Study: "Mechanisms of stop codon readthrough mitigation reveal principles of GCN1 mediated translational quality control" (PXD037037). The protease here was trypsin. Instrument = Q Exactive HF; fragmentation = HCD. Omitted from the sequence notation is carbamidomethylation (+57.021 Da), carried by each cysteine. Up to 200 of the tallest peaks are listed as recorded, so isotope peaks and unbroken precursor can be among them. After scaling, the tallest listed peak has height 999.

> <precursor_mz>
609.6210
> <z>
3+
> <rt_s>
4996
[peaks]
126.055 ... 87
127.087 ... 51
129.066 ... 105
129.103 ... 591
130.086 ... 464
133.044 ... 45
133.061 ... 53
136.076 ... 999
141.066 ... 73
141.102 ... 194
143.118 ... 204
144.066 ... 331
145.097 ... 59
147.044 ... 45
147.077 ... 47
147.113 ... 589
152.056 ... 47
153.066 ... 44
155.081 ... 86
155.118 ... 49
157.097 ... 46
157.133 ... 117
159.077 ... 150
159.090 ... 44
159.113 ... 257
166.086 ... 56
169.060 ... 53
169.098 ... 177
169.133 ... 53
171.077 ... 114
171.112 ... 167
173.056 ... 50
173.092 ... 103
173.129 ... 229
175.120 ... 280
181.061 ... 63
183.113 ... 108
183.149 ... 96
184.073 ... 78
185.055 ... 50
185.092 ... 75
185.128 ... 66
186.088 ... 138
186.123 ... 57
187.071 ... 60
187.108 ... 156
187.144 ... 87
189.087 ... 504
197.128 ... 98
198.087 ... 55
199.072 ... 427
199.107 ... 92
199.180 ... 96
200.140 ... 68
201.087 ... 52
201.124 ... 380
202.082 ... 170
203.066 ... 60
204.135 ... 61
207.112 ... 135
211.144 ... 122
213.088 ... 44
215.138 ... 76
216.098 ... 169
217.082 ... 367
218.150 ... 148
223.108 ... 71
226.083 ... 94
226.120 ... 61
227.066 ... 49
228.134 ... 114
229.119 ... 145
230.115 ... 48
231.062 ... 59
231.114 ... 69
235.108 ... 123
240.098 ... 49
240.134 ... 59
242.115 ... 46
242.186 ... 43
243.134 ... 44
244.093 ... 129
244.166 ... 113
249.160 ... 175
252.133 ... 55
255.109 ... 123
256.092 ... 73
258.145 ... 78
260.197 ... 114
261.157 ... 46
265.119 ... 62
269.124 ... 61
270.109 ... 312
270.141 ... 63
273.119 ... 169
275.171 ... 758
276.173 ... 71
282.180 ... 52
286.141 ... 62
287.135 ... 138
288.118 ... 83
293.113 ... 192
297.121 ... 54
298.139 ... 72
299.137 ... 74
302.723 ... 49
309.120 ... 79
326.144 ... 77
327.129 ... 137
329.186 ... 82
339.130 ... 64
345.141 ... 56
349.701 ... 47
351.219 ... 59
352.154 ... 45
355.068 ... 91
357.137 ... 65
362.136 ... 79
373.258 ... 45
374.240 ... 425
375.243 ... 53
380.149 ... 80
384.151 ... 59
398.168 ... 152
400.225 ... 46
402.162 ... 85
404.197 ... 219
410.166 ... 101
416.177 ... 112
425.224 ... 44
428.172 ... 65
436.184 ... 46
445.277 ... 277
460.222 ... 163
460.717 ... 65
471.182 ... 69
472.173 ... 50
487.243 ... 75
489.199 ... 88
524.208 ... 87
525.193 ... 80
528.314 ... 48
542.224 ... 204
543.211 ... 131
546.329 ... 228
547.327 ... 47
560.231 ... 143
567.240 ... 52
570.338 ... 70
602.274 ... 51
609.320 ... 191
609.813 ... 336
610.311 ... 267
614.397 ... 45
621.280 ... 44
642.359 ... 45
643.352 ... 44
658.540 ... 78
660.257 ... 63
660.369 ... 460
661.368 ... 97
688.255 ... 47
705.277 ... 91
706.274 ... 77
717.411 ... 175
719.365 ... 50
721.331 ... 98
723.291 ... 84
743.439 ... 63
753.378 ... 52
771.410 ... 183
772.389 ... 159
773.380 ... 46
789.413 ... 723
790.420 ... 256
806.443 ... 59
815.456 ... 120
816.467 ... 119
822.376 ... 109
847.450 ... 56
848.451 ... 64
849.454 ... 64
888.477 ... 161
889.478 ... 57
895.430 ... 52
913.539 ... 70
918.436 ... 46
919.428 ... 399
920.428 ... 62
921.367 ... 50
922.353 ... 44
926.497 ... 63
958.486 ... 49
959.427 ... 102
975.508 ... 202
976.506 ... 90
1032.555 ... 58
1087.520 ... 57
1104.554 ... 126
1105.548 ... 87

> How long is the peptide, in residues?
The peptide is 18 residues long.

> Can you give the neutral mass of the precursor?
Taking the proton mass 1.00728 off the m/z and then multiplying by 3 gives 1825.841 Da.

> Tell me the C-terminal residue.
Lysine, written K.

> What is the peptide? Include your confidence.
- DTANSAYESVENTAVGAK, probability 0.99

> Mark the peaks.
129.07 GA internal, 129.10 y(1)-H2O, 130.09 y(1)-NH3, 136.08 imm(Y), 141.07 SA-H2O internal, 143.12 AV-CO internal, 145.10 TA-CO internal, 147.11 y(1), 155.08 TA-H2O internal, 157.10 VG internal, 159.08 SA internal, 159.11 SV-CO internal, 169.10 SV-H2O internal, 171.11 AV internal, 173.09 TA internal, 184.07 NS-H2O internal, 186.09 AN internal, 187.11 SV internal, 189.09 a(2), 198.09 NT-H2O internal, 199.07 b(2)-H2O, 200.14 y(2)-H2O, 201.12 y(2)-NH3, 202.08 NS internal, 207.11 AY-CO internal, 216.10 NT internal, 217.08 b(2), 218.15 y(2), 226.08 EN-H2O internal, 228.13 AVG internal, 229.12 VE internal, 235.11 AY internal, 244.09 EN internal, 255.11 ANS-H2O internal, 258.15 y(3)-NH3, 265.12 YE-CO internal, 269.12 TAN-H2O internal, 270.11 b(3)-H2O, 273.12 ANS internal, 275.17 y(3), 276.17 y(3) isotope, 287.14 TAN internal, 288.12 b(3), 293.11 YE internal, 327.13 ENT-H2O internal, 345.14 ENT internal, 362.14 YES-H2O internal, 374.24 y(4), 375.24 y(4) isotope, 380.15 YES internal, 384.15 b(4)-H2O, 402.16 b(4), 416.18 ENTA internal, 436.18 NSAY internal, 445.28 y(5), 471.18 b(5)-H2O, 472.17 b(5)-NH3, 489.20 b(5), 528.31 y(6)-H2O, 542.22 b(6)-H2O, 546.33 y(6), 547.33 y(6) isotope, 560.23 b(6), 642.36 y(7)-H2O, 660.37 y(7), 661.37 y(7) isotope, 723.29 b(7), 772.39 y(8)-NH3, 789.41 y(8), 790.42 y(8) isotope, 888.48 y(9), 889.48 y(9) isotope, 921.37 b(9)-H2O, 958.49 y(10)-NH3, 975.51 y(10), 976.51 y(10) isotope, 1087.52 y(11)-NH3, 1104.55 y(11), 1105.55 y(11) isotope

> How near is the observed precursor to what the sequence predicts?
The expected m/z is 609.6183, making the error +4.5 ppm.

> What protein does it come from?
Plant Late Embryo Abundant (LEA) related (lea-1, H2FLL1, Caenorhabditis elegans), residues 97 to 114.